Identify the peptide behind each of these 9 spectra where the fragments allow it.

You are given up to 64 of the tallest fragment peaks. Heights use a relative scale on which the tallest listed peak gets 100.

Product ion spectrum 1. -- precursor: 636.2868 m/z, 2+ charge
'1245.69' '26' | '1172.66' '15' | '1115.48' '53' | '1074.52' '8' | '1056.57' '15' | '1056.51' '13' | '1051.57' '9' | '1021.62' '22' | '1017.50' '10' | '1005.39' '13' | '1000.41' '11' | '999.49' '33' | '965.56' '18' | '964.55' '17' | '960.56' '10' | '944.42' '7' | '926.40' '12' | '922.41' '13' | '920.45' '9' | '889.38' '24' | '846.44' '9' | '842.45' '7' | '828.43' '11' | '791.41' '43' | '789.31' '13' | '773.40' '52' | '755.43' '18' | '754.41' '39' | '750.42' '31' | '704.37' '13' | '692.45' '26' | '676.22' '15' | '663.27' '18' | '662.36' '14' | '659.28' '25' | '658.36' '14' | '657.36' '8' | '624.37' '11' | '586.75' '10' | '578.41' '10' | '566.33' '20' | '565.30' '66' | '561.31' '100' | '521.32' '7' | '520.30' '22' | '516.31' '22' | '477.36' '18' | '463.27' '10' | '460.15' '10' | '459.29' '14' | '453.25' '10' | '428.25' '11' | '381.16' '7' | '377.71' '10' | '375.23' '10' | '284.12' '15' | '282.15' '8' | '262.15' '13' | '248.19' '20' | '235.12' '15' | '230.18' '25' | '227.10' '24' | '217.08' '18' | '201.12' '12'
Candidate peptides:
* VGPESS(+79.97)PYLSR 0.98
Precursor error: -0.3 ppm
Peak identities: y2+ at 262.15; y3+ at 375.23; y7+ at 889.38; y9+ at 1115.48; y10++ at 586.75; y6-H3PO4+ at 704.37; y7-H3PO4+ at 791.41; y8-H3PO4+ at 920.45; y8-H2O+ at 1000.41; y9-H3PO4+ at 1017.50; y10-H3PO4+ at 1074.52; b10-H3PO4+ at 999.49

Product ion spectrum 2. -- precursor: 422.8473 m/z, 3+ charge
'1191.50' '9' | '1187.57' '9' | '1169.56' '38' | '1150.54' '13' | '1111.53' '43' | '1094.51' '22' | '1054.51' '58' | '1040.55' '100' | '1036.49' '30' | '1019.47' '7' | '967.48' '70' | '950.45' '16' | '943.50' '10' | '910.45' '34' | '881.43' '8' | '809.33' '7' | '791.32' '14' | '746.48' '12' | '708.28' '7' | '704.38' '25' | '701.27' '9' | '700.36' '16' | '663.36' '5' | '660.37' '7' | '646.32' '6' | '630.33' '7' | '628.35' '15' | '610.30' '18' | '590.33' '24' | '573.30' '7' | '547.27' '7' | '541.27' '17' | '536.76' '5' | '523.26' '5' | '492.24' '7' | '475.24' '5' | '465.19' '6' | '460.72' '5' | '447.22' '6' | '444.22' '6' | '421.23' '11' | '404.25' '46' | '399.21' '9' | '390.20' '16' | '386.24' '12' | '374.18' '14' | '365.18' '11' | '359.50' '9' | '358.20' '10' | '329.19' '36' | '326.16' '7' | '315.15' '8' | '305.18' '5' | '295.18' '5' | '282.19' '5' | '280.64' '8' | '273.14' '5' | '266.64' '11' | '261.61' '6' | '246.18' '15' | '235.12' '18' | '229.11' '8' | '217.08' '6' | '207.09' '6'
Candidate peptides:
* GGS(+79.97)GSHNWGTVK 0.60
* GGSGS(+79.97)HNWGTVK 0.35
Peak identities, taking the likeliest candidate: y2+ at 246.18; y4+ at 404.25; y5+ at 590.33; y6+ at 704.38; y7++ at 421.23; y4-H2O+ at 386.24; y5-NH3+ at 573.30; y8-H2O+ at 910.45; y9-H2O+ at 967.48; y10-H3PO4+ at 1054.51; y11-H3PO4+ at 1111.53; y11-H2O+ at 1191.50; b6-H3PO4+ at 465.19

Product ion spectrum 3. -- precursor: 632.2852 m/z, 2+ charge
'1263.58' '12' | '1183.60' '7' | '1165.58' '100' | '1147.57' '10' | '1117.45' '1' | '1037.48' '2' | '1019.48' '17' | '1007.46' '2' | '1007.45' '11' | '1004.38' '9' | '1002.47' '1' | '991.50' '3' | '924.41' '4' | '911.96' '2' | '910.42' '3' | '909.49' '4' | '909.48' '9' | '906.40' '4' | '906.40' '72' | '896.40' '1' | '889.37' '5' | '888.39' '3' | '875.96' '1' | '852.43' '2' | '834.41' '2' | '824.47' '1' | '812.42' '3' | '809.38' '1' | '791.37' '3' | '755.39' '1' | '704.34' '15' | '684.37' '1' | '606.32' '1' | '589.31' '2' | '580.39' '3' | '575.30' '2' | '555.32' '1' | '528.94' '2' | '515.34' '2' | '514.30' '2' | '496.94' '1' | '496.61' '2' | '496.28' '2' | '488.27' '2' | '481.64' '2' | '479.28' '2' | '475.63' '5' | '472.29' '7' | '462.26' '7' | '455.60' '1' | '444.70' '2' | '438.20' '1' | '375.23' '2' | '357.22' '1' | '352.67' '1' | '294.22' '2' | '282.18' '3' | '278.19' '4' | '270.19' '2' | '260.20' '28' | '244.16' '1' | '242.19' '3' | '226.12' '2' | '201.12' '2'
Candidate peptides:
* RLSYS(+79.97)DSDLK 0.95
Precursor error: +1.1 ppm
Peak identities: y2+ at 260.20; y3+ at 375.23; y4+ at 462.26; b2+ at 270.19; b3+ at 357.22; b8+ at 1004.38; b9+ at 1117.45; y2-H2O+ at 242.19; y8-H3PO4+ at 896.40; b5-H3PO4+ at 589.31; b6-H3PO4+ at 704.34; b6-H3PO4++ at 352.67; b7-H3PO4+ at 791.37; b8-H3PO4+ at 906.40; b9-H3PO4+ at 1019.48

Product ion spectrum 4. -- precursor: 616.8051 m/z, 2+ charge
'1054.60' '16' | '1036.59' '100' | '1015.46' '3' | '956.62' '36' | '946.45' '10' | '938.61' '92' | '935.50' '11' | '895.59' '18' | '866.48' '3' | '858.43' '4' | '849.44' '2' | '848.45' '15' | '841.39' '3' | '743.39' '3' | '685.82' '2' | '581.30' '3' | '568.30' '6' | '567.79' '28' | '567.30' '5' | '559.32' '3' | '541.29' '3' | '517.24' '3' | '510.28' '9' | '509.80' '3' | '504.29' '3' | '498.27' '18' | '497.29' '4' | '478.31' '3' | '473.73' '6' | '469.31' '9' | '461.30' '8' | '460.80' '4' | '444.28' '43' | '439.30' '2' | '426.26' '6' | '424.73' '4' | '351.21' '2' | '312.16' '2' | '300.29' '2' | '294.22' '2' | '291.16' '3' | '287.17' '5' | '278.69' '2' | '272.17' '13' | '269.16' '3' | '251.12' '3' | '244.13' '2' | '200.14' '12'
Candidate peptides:
* AKSPGLT(+79.97)PEPR 0.99
Precursor error: -0.5 ppm
Peak identities: y2+ at 272.17; y4+ at 498.27; y8+ at 946.45; y8++ at 473.73; y9++ at 517.24; b2+ at 200.14; b3+ at 287.17; y5-H3PO4+ at 581.30; y5-H3PO4++ at 291.16; y8-H3PO4+ at 848.45; y8-H3PO4++ at 424.73; y9-H3PO4+ at 935.50; y9-H2O+ at 1015.46; b3-H2O+ at 269.16

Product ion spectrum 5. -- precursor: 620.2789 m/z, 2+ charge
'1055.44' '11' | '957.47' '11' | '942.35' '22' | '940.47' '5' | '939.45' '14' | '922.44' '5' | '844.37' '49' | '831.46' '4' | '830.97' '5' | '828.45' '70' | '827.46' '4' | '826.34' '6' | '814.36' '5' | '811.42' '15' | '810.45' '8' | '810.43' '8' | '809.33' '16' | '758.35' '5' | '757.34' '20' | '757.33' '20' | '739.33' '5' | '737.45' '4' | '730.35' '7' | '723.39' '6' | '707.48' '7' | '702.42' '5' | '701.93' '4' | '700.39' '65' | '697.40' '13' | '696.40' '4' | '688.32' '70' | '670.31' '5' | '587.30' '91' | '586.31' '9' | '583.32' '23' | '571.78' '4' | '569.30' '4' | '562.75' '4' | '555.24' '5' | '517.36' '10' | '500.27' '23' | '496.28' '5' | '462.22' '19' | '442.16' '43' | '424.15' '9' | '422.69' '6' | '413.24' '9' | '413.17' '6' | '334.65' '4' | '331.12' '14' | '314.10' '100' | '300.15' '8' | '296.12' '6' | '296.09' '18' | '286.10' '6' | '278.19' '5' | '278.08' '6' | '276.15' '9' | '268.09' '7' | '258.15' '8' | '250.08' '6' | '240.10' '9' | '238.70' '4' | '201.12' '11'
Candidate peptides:
* ALLSS(+79.97)PEGEEK 0.95
Precursor error: +0.1 ppm
Peak identities: y2+ at 276.15; y4+ at 462.22; y6+ at 688.32; y8+ at 942.35; y9+ at 1055.44; y2-H2O+ at 258.15; y6-H2O+ at 670.31; y7-H3PO4+ at 757.33; y8-H3PO4+ at 844.37; y8-H3PO4++ at 422.69; internal PEGE at 413.17

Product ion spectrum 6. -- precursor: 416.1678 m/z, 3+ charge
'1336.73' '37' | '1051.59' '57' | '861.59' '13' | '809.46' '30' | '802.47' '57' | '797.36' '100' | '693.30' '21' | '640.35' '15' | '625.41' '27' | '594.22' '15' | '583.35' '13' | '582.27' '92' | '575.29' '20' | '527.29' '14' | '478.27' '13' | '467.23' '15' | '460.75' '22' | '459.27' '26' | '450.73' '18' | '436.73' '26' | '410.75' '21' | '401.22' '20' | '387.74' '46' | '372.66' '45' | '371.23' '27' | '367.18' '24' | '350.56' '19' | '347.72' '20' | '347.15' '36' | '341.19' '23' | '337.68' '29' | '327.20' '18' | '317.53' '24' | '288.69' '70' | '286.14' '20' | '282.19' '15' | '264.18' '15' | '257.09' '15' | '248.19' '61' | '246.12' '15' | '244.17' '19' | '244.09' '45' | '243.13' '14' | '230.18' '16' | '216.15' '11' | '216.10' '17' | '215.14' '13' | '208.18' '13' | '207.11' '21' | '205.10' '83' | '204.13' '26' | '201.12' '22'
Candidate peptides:
* FGFSQDS(+79.97)GHGK 0.95
Precursor error: +0.0 ppm
Peak identities: y2+ at 204.13; y3+ at 341.19; b2+ at 205.10; y5-H3PO4+ at 467.23; y6-H3PO4+ at 582.27; y8-H3PO4+ at 797.36

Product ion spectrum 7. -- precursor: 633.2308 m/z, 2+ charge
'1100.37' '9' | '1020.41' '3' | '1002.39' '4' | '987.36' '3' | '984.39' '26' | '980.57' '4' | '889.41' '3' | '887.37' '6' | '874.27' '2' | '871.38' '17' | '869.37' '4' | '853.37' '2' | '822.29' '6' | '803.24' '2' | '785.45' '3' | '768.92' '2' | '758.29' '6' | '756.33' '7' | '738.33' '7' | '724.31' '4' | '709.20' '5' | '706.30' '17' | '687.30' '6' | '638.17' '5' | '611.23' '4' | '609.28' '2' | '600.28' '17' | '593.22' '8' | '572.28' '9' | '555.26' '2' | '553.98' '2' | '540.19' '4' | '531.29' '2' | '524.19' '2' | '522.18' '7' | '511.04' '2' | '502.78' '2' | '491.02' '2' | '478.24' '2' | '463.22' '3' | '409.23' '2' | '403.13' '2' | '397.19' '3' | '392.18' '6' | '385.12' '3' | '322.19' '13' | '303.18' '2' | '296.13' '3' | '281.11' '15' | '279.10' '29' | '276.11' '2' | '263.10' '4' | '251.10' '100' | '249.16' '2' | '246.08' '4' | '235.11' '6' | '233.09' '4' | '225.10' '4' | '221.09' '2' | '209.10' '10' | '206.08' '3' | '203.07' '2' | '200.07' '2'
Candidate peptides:
* DYLAHS(+79.97)SMDF 0.50
* DYLAHSS(+79.97)MDF 0.45
Peak identities, taking the likeliest candidate: y2+ at 281.11; y6+ at 803.24; y8+ at 987.36; b2+ at 279.10; b3+ at 392.18; b4+ at 463.22; b5+ at 600.28; b9+ at 1100.37; y2-H2O+ at 263.10; b7-H3PO4+ at 756.33; b8-H3PO4+ at 887.37; b9-H3PO4+ at 1002.39; a2+ at 251.10; a5+ at 572.28; internal AH at 209.10; internal LAH at 322.19

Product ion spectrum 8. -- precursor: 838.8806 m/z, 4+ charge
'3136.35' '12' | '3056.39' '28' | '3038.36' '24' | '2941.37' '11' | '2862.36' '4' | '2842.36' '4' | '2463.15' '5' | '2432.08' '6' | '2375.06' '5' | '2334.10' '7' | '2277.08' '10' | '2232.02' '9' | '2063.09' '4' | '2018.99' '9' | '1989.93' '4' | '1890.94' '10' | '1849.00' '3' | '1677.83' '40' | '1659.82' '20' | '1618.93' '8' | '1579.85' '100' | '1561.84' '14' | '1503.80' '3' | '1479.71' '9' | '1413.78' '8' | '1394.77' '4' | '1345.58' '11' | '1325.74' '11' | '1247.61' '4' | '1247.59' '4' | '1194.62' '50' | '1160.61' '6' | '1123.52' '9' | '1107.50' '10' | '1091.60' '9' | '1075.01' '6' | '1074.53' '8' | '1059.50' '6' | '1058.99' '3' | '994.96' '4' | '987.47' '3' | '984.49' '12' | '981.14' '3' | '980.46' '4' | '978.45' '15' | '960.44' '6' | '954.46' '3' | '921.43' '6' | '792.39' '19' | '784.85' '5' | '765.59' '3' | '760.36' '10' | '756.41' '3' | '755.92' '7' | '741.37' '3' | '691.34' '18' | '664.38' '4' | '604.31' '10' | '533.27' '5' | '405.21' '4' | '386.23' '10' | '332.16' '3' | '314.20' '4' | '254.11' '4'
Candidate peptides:
* SDSIRPALNS(+79.97)PVERPSSDQEEGETSAQTER 0.75
* S(+79.97)DSIRPALNSPVERPSSDQEEGETSAQTER 0.05
* another sequence or form 0.20
Peak identities, taking the likeliest candidate: y3+ at 405.21; y4+ at 533.27; y5+ at 604.31; y6+ at 691.34; y7+ at 792.39; y8+ at 921.43; y9+ at 978.45; y10+ at 1107.50; y20+ at 2232.02; b18++ at 994.96; b19++ at 1058.99; b20++ at 1123.52; b21+ at 2375.06; b22+ at 2432.08; y9-H2O+ at 960.44; b18-H3PO4+ at 1890.94; b19-H3PO4+ at 2018.99; b20-H3PO4++ at 1074.53; b21-H3PO4+ at 2277.08; b22-H3PO4+ at 2334.10; b23-H3PO4+ at 2463.15

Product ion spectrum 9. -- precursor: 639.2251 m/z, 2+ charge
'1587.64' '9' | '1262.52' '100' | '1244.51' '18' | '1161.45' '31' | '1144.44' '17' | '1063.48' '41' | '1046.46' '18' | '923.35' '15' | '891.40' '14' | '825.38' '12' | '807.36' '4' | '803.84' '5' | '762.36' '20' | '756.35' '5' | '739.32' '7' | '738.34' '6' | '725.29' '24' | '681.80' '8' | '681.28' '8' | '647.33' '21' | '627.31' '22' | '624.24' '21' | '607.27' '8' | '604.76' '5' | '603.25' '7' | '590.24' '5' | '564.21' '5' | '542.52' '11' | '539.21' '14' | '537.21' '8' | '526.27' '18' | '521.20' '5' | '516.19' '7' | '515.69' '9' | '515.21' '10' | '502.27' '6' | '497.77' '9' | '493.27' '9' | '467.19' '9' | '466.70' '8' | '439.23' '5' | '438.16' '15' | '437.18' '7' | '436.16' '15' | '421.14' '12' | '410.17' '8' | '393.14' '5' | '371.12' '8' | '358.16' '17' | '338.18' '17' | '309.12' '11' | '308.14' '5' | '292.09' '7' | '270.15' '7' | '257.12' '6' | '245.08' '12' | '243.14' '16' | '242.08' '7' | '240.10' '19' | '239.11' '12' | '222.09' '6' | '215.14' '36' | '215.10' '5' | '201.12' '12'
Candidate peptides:
* QQS(+79.97)ETSTHS(+79.97)I 0.95
Precursor error: -1.4 ppm
Peak identities: y3+ at 436.16; y4+ at 537.21; y5+ at 624.24; y6+ at 725.29; b2+ at 257.12; y2-H3PO4+ at 201.12; y3-H3PO4+ at 338.18; y4-H3PO4+ at 439.23; y5-H3PO4+ at 526.27; y6-H3PO4+ at 627.31; y7-H3PO4+ at 756.35; y8-H3PO4+ at 923.35; b2-H2O+ at 239.11; b2-NH3+ at 240.10; prec-H3PO4++ at 590.24

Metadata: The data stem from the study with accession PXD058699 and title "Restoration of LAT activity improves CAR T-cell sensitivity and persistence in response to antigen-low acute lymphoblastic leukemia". Sample species: Homo sapiens. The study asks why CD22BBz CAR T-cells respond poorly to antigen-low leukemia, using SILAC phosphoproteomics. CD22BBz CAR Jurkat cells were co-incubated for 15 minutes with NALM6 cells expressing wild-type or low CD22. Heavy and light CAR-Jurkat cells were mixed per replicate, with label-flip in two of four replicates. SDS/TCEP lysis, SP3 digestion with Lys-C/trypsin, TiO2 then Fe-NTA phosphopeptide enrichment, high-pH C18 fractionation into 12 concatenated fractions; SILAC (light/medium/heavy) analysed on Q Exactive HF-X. Proteolytic enzyme: trypsin. The measurements were made on Q Exactive HF-X. Peaks come from MaxQuant's processed lists, in which most multiply charged fragments are given as 1+.